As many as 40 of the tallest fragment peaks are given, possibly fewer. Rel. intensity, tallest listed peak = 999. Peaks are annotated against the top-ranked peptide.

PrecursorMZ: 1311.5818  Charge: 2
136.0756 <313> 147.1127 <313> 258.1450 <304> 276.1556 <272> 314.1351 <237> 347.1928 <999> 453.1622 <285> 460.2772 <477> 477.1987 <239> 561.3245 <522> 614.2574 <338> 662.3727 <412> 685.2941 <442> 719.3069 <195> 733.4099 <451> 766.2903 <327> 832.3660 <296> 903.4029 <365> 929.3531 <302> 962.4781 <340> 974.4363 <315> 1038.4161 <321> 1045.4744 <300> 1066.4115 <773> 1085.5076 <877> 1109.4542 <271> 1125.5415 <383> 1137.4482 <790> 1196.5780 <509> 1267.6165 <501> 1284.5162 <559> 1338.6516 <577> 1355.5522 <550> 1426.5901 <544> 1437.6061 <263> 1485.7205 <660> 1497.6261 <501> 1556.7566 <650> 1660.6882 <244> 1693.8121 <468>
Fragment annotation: y1 (147.1127), y2 (276.1556), y3 (347.1928), y4 (460.2772), y5 (561.3245), y6 (662.3727), y7 (733.4099), y9 (962.4781), y10 (1125.5415), y11 (1196.5780), y12 (1267.6165), y13 (1338.6516), y14 (1485.7205), y15 (1556.7566), y16 (1693.8121), y20^2 (1085.5076), b4 (453.1622), b7 (766.2903), b8 (929.3531), b9 (1066.4115), b10 (1137.4482), b11 (1284.5162), b12 (1355.5522), b13 (1426.5901), b14 (1497.6261), b15 (1660.6882), y2-H2O (258.1450), a9 (1038.4161), a10 (1109.4542), PSE internal (314.1351), PSEY internal (477.1987), PSEYH internal (614.2574), PSEYHA internal (685.2941), Imm-Y (136.0756)
Proposed peptide: YSSDPSEYHAFAAAYNDATTIAEK
Probability: 99%
Also possible: none found
Mods: none
Formula: C116H164N28O42
Monoisotopic mass: 2621.1558 Da
Intensity explained: 90%
Cleavages seen: 17 of 23
Stretches of unproven order: Y1-D4, P5-E7, N16-D17

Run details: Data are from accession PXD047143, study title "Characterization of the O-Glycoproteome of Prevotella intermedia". Biological source: Prevotella intermedia ATCC 25611 = DSM 20706. Recorded for this sample: strain: ATCC 25611. The digestion used trypsin. Run on Orbitrap Fusion Lumos.